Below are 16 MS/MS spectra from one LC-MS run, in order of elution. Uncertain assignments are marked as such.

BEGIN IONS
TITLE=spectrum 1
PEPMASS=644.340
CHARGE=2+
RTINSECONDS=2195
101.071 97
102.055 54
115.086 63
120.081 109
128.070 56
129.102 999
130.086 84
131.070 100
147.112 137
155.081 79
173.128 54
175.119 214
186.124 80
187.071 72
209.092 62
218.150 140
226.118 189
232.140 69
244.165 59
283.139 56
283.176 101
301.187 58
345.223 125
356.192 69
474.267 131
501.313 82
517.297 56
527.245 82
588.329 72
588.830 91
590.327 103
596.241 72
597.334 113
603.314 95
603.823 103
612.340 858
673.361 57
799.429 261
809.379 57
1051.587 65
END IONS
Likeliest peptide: KATGPVMEQ(+0.98)AVR (high)
PTMs: deamidation on Q9; Formula: C54H94N16O18S; Explained intensity: 14%; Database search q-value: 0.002; Taxon: Mus musculus
Matched peaks: 102.06 immonium E | 175.12 y1 | 283.18 b3-H2O | 301.19 b3 | 345.22 y3 | 474.27 y4 | 603.31 y5

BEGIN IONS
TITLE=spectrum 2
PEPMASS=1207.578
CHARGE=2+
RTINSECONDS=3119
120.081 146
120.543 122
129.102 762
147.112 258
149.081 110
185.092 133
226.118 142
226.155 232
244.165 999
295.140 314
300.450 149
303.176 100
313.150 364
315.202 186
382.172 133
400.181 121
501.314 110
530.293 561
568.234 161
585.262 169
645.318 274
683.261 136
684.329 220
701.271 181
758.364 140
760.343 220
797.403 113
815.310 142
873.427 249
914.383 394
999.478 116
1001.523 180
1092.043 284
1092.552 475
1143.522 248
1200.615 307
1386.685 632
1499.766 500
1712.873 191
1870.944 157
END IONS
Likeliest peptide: DDPSQSANVLGEAQKLN(+0.98)DSQAPK with an M+1 precursor (high)
PTMs: deamidation on N17; Formula: C99H161N29O41; Explained intensity: 81%; Taxon: Staphylococcus aureus
Matched peaks: 129.10 y1-H2O | 147.11 y1 | 185.09 internal-PS | 226.16 y2-H2O | 244.17 y2 | 295.14 internal-PSQ-H2O | 313.15 internal-PSQ | 315.20 y3 | 400.18 internal-PSQS | 530.29 y5 | 585.26 internal-PSQSAN | 645.32 y6 | 683.26 b7-H2O | 701.27 b7 | 760.34 y7 | 815.31 b8 | 873.43 y8 | 914.38 b9 | 1001.52 y9 | 1092.04 y21++ | 1092.55 y21++ isotope | 1200.62 y11 | 1386.69 y13 | 1499.77 y14 | 1712.87 y16 | 1870.94 y18

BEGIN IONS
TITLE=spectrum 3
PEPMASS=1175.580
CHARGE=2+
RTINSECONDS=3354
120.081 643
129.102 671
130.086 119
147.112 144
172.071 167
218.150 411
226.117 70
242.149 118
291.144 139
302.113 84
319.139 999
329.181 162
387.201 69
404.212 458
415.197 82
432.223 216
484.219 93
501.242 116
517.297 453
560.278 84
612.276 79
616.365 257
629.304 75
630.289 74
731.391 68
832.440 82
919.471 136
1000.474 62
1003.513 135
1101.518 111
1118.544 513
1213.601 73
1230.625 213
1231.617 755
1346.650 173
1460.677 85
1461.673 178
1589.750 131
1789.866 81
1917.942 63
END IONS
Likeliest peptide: NGFIQSLKDDPSQSTN(+0.98)VLGEAK with an M+1 precursor (high)
PTMs: deamidation on N16; Formula: C100H161N27O38; Explained intensity: 91%; Taxon: Staphylococcus aureus
Matched peaks: 120.08 immonium F | 129.10 y1-H2O | 130.09 y1-NH3 | 147.11 y1 | 172.07 b2 | 218.15 y2 | 242.15 internal-IQ | 291.14 a3 | 302.11 b3-NH3 | 319.14 b3 | 329.18 y3-H2O | 404.21 y4 | 415.20 b4-NH3 | 432.22 b4 | 517.30 y5 | 560.28 b5 | 616.37 y6 | 629.30 b6-H2O | 630.29 b6-NH3 | 731.39 y7 | 832.44 y8 | 919.47 y9 | 1003.51 b9 | 1101.52 b10-NH3 | 1118.54 b10 | 1213.60 y12-H2O | 1231.62 y12 | 1346.65 y13 | 1461.67 y14 | 1589.75 y15 | 1789.87 y17 | 1917.94 y18

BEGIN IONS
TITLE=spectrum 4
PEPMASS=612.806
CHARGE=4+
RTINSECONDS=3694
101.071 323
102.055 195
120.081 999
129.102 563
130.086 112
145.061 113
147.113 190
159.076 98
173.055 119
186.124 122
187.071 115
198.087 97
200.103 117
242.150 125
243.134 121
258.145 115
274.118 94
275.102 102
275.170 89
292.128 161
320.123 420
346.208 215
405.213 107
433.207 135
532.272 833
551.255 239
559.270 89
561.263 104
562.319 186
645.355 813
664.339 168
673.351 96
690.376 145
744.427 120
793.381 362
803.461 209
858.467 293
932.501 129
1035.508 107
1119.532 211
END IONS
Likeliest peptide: N(+0.98)GFIQSLKDDPSQSANVLGEAQK with an M+1 precursor (high)
PTMs: deamidation on N1; Formula: C104H167N29O39; Explained intensity: 75%; Taxon: Staphylococcus aureus
Matched peaks: 101.07 immonium Q | 102.06 immonium E | 120.08 immonium F | 129.10 y1-H2O | 130.09 y1-NH3 | 145.06 a2 | 147.11 y1 | 159.08 internal-SA | 173.06 b2 | 187.07 internal-GE | 200.10 internal-AQ | 242.15 internal-IQ | 258.15 y2-NH3 | 275.17 y2 | 292.13 a3 | 320.12 b3 | 346.21 y3 | 405.21 a4 | 433.21 b4 | 532.27 y5 | 561.26 b5 | 645.36 y6 | 744.43 y7 | 858.47 y8 | 1119.53 b10

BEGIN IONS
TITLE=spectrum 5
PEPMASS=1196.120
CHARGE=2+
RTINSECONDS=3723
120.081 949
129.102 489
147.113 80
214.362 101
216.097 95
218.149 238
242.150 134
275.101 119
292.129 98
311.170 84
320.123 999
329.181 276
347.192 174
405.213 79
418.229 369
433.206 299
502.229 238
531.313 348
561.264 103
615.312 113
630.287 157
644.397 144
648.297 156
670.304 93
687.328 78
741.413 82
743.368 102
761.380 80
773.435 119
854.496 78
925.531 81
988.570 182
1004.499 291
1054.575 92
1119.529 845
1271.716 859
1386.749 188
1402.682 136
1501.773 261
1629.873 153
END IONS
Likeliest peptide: N(+0.98)GFIQSLKDDPSVSKEILAEAK with an M+1 precursor (high)
PTMs: deamidation on N1; Formula: C105H172N26O37; Explained intensity: 88%; Taxon: Staphylococcus aureus
Matched peaks: 120.08 immonium F | 129.10 y1-H2O | 147.11 y1 | 216.10 internal-QS | 218.15 y2 | 242.15 internal-IQ | 292.13 a3 | 320.12 b3 | 329.18 y3-H2O | 347.19 y3 | 405.21 a4 | 418.23 y4 | 433.21 b4 | 531.31 y5 | 561.26 b5 | 630.29 b6-H2O | 644.40 y6 | 648.30 b6 | 743.37 b7-H2O | 761.38 b7 | 773.44 y7 | 988.57 y9 | 1004.50 b9 | 1119.53 b10 | 1271.72 y12 | 1386.75 y13 | 1402.68 b13 | 1501.77 y14 | 1629.87 y15

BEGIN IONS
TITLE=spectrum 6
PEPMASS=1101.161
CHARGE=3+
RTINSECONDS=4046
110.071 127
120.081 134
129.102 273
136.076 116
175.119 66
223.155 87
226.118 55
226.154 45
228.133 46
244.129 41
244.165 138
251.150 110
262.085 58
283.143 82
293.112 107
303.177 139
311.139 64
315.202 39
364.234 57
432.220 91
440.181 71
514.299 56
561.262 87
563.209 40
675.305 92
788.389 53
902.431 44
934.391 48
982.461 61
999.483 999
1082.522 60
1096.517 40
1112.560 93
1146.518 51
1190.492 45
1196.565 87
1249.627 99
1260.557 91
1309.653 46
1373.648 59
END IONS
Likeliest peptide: ADN(+0.98)NFNKEQQN(+0.98)AFYEILNM(+15.99)PNLNEEQR (very low) / ADNN(+0.98)FNKEQQN(+0.98)AFYEILNM(+15.99)PNLNEEQR (very low) / ADNN(+0.98)FNKEQQNAFYEILNM(+15.99)PNLNEEQR with an M+1 precursor (very low) / ADNNFN(+0.98)KEQQN(+0.98)AFYEILNM(+15.99)PNLNEEQR (very low)
Taxon: Staphylococcus aureus
Matched peaks (top candidate): 120.08 immonium F | 136.08 immonium Y | 175.12 y1 | 228.13 internal-LN | 262.09 internal-NM(+15.99) | 283.14 internal-FY-CO | 293.11 internal-YE | 303.18 y2 | 311.14 internal-FY | 432.22 y3 | 440.18 internal-FYE | 561.26 y4 | 563.21 b5 | 675.31 y5 | 788.39 y6 | 902.43 y7 | 934.39 b8 | 982.46 y8-NH3 | 999.48 y8 | 1082.52 y9-CH4SO | 1146.52 y9 | 1196.57 y10-CH4SO | 1260.56 y10 | 1309.65 y11-CH4SO | 1373.65 y11

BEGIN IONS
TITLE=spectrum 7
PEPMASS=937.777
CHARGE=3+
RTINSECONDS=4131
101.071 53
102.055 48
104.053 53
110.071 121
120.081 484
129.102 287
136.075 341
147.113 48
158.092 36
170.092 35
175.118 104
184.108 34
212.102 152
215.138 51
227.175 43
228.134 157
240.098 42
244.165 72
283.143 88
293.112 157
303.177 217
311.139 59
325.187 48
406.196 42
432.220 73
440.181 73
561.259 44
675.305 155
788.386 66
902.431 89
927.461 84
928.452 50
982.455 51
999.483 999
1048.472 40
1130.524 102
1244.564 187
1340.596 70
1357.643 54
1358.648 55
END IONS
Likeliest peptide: FN(-17.03)KDQQSAFYEILNMPNLNEEQR (very low) / FNKDQ(-17.03)QSAFYEILNMPNLNEEQR (very low) / FNKDQQ(-17.03)SAFYEILNMPNLNEEQR (very low)
Matched peaks (top candidate): 101.07 immonium Q | 102.06 immonium E | 104.05 immonium M | 120.08 immonium F | 136.08 immonium Y | 158.09 y1-NH3 | 175.12 y1 | 184.11 internal-PN-CO | 212.10 internal-PN | 227.18 internal-IL | 228.13 internal-LN | 283.14 internal-FY-CO | 293.11 internal-YE | 303.18 y2 | 311.14 internal-FY | 325.19 internal-PNL | 406.20 internal-YEI | 432.22 y3 | 440.18 internal-FYE | 561.26 y4 | 675.31 y5 | 788.39 y6 | 902.43 y7 | 982.46 y8-NH3 | 999.48 y8 | 1130.52 y9 | 1244.56 y10 | 1357.64 y11 | 1358.65 y11 isotope

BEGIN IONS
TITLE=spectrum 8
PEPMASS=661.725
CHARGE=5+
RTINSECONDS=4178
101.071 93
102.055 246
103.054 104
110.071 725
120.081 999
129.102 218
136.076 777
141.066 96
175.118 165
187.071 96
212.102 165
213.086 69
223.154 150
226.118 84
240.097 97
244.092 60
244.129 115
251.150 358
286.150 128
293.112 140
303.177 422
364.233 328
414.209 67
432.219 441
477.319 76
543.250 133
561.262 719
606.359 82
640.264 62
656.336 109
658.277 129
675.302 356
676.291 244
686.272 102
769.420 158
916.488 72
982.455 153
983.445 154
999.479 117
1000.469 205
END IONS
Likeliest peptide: ADNKFNKEQQNAFYEILHLPNLN(+0.98)EEQR with an M+1 precursor (very low) / ADNKFNKEQQN(+0.98)AFYEILHLPNLN(+0.98)EEQR (very low) / ADN(+0.98)KFNKEQQNAFYEILHLPNLN(+0.98)EEQR (very low) / ADNKFN(+0.98)KEQQNAFYEILHLPNLN(+0.98)EEQR (very low)
Matched peaks (top candidate): 101.07 immonium Q | 102.06 immonium E | 110.07 immonium H | 120.08 immonium F | 136.08 immonium Y | 175.12 y1 | 187.07 b2 | 212.10 internal-PN | 223.15 internal-LH-CO | 251.15 internal-LH | 286.15 y2-NH3 | 293.11 internal-YE | 303.18 y2 | 364.23 internal-ILH | 414.21 y3-H2O | 432.22 y3 | 477.32 internal-ILHL | 543.25 y4-H2O | 561.26 y4 | 658.28 y5-H2O | 676.29 y5 | 982.46 y8-H2O | 983.45 y8-NH3 | 1000.47 y8

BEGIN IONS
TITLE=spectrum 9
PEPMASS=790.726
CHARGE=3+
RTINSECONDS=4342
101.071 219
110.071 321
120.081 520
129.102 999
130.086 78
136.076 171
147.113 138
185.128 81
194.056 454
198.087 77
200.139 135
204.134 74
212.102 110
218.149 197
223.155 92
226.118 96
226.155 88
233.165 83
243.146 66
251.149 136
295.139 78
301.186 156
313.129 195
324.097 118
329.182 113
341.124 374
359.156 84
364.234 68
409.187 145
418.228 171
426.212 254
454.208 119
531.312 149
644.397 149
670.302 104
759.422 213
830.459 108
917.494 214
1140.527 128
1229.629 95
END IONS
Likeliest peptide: TTLQQ(-17.03)DPSAHVYWESLIAEAK (very low) / TTLQ(-17.03)QDPSAHVYWESLIAEAK (very low)
Matched peaks (top candidate): 101.07 immonium Q | 110.07 immonium H | 129.10 y1-H2O | 130.09 y1-NH3 | 136.08 immonium Y | 147.11 y1 | 200.14 y2-H2O | 218.15 y2 | 329.18 y3-H2O | 418.23 y4 | 531.31 y5 | 644.40 y6 | 670.30 b6

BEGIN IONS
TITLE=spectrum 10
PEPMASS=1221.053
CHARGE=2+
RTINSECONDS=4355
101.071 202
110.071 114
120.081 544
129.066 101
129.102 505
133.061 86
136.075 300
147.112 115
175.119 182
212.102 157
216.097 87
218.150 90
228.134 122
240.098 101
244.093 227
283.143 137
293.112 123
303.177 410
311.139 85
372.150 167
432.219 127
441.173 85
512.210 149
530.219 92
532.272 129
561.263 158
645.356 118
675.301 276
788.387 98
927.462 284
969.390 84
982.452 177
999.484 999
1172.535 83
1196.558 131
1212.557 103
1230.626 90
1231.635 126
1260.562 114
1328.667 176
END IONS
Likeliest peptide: DQQSAFYEILN(+0.98)MPNLNEEQR with an M+1 precursor (high)
PTMs: deamidation on N11; Formula: C104H158N28O38S; Explained intensity: 67%; Taxon: Staphylococcus aureus
Matched peaks: 101.07 immonium Q | 120.08 immonium F | 136.08 immonium Y | 175.12 y1 | 212.10 internal-PN | 216.10 a2 | 228.13 internal-NL | 244.09 b2 | 283.14 internal-FY-CO | 293.11 internal-YE | 303.18 y2 | 311.14 internal-FY | 372.15 b3 | 432.22 y3 | 441.17 b4-H2O | 512.21 b5-H2O | 530.22 b5 | 561.26 y4 | 675.30 y5 | 788.39 y6 | 969.39 b8 | 982.45 y8-NH3 | 999.48 y8

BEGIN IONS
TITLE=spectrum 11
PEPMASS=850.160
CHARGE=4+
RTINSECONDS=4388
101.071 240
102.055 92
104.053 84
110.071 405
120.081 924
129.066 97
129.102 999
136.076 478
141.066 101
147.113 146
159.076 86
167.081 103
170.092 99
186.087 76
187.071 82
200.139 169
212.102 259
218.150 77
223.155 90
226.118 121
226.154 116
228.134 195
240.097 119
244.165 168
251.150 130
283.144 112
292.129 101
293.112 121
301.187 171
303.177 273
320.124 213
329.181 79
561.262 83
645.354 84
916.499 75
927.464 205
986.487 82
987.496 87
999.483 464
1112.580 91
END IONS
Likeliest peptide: unidentified

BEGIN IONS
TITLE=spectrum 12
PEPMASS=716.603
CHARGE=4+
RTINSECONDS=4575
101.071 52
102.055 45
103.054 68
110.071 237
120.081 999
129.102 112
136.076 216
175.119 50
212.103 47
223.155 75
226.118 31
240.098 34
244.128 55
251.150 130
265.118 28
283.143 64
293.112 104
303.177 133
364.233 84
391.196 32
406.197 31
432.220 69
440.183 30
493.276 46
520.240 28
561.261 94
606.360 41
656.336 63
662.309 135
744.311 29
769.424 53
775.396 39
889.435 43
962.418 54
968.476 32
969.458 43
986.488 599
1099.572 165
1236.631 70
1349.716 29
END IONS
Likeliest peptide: FN(+0.98)KEQQN(+0.98)AFYEILHLPNLTEEQR (low) / FN(+0.98)KEQQ(+0.98)NAFYEILHLPNLTEEQR (very low) / FN(+0.98)KEQ(+0.98)QNAFYEILHLPNLTEEQR (very low)
Taxon: Staphylococcus aureus
Matched peaks (top candidate): 101.07 immonium Q | 102.06 immonium E | 110.07 immonium H | 120.08 immonium F | 136.08 immonium Y | 175.12 y1 | 212.10 internal-PN | 223.16 internal-LH-CO | 244.13 internal-N(+0.98)K | 251.15 internal-LH | 265.12 internal-YE-CO | 293.11 internal-YE | 303.18 y2 | 364.23 internal-ILH | 391.20 b3 | 406.20 internal-YEI | 432.22 y3 | 440.18 internal-FYE | 493.28 internal-EILH | 520.24 b4 | 561.26 y4 | 662.31 y5 | 775.40 y6 | 889.44 y7 | 962.42 b8 | 968.48 y8-H2O | 969.46 y8-NH3 | 986.49 y8 | 1099.57 y9 | 1236.63 y10 | 1349.72 y11

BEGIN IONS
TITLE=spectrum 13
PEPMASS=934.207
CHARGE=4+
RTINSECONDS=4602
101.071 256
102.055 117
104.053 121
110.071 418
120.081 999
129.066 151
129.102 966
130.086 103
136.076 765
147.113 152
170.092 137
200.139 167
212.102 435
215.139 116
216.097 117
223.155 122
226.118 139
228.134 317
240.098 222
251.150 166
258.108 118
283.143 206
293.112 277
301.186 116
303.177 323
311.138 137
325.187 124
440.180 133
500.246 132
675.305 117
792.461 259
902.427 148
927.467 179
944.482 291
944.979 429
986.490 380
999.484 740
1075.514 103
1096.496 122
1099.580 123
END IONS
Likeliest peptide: FNKDQQSAFYEILNM(+15.99)PN(+0.98)LNEEQRN(+0.98)GFIQSLK (very low) / FNKDQQSAFYEILNM(+15.99)PNLN(+0.98)EEQRN(+0.98)GFIQSLK (very low) / FNKDQQSAFYEILNM(+15.99)PNLNEEQRN(+0.98)GFIQSLK with an M+1 precursor (very low) / FNKDQQSAFYEILN(+0.98)M(+15.99)PNLNEEQRN(+0.98)GFIQSLK (very low)
Matched peaks (top candidate): 101.07 immonium Q | 102.06 immonium E | 104.05 immonium M | 120.08 immonium F | 129.10 y1-H2O | 130.09 y1-NH3 | 136.08 immonium Y | 147.11 y1 | 440.18 internal-FYE | 500.25 internal-KDQQ | 792.46 y7 | 944.98 y16++ | 1075.51 y18++

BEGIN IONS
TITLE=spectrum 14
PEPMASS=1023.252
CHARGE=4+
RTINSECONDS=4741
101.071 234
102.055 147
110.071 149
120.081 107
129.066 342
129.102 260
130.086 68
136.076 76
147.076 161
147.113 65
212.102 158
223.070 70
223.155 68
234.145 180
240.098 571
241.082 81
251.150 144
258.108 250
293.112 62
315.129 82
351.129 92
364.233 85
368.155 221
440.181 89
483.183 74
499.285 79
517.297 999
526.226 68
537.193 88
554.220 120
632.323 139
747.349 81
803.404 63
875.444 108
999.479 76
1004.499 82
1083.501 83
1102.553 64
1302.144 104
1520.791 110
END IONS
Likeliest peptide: EQQN(+0.98)AFYEILHLPNLTEEQRN(+0.98)GFIQSLKDDPSVSK (moderate) / EQQN(+0.98)AFYEILHLPN(+0.98)LTEEQRNGFIQSLKDDPSVSK (very low)
Matched peaks (top candidate): 101.07 immonium Q | 102.06 a1 | 110.07 immonium H | 120.08 immonium F | 129.10 y1-H2O | 130.09 y1-NH3 | 136.08 immonium Y | 147.11 y1 | 212.10 internal-PN | 223.16 internal-LH-CO | 234.15 y2 | 240.10 b2-H2O | 241.08 b2-NH3 | 251.15 internal-LH | 258.11 b2 | 293.11 internal-YE | 315.13 internal-QN(+0.98)A | 364.23 internal-ILH | 368.16 b3-H2O | 440.18 internal-FYE | 483.18 b4-H2O | 499.29 y5-H2O | 517.30 y5 | 554.22 b5-H2O | 632.32 y6 | 747.35 y7 | 875.44 y8 | 1302.14 y23++ | 1520.79 y14

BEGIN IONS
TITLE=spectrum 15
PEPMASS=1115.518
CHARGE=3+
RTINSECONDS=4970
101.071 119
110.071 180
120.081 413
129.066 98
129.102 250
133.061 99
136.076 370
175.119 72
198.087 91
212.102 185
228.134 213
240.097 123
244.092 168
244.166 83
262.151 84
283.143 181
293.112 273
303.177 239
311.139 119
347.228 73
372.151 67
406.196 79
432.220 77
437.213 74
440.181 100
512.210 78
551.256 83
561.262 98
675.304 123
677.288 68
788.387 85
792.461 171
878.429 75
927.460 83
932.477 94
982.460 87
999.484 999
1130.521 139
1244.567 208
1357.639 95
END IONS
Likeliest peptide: DQQSAFYEILN(+0.98)M(+15.99)PNLNEEQRN(+0.98)GFIQSLK (very low) / DQQSAFYEILNM(+15.99)PN(+0.98)LNEEQRN(+0.98)GFIQSLK (very low) / DQQSAFYEILNM(+15.99)PNLN(+0.98)EEQRN(+0.98)GFIQSLK (very low) / DQQSAFYEILNM(+15.99)PNLNEEQRN(+0.98)GFIQSLK with an M+1 precursor (very low)
Matched peaks (top candidate): 101.07 immonium Q | 120.08 immonium F | 129.10 y1-H2O | 136.08 immonium Y | 244.09 b2 | 347.23 y3 | 372.15 b3 | 406.20 internal-YEI | 440.18 internal-FYE | 512.21 b5-H2O | 677.29 b6 | 792.46 y7

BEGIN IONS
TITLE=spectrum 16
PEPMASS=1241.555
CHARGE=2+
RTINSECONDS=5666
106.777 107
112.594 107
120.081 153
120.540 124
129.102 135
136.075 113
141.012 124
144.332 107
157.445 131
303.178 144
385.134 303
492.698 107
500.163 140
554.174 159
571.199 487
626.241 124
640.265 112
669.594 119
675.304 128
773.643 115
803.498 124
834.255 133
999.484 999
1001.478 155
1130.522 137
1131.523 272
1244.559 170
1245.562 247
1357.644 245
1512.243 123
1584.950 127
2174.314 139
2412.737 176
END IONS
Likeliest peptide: EQ(+0.98)QN(+0.98)AFYEILNMPNLNEEQR (low) / EQQ(+0.98)N(+0.98)AFYEILNMPNLNEEQR (very low) / EQ(+0.98)QNAFYEILNMPNLNEEQR with an M+1 precursor (very low) / EQ(+0.98)Q(+0.98)NAFYEILNMPNLNEEQR (very low)
Matched peaks (top candidate): 120.08 immonium F | 136.08 immonium Y | 303.18 y2 | 675.30 y5 | 999.48 y8 | 1130.52 y9 | 1244.56 y10 | 1245.56 y10 isotope | 1357.64 y11

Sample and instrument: Origin (species): Mus musculus. Sample conditions: strain: Fh1-/- clone 1 cell line; material: cells; genotype: Fh1 knockout; treatment: normal IgG pull-down; time: 48 hours culture; extract: RIME immunoprecipitation, on-bead tryptic digest. Protein digestion was performed with trypsin. Setup: Q Exactive HF, HCD.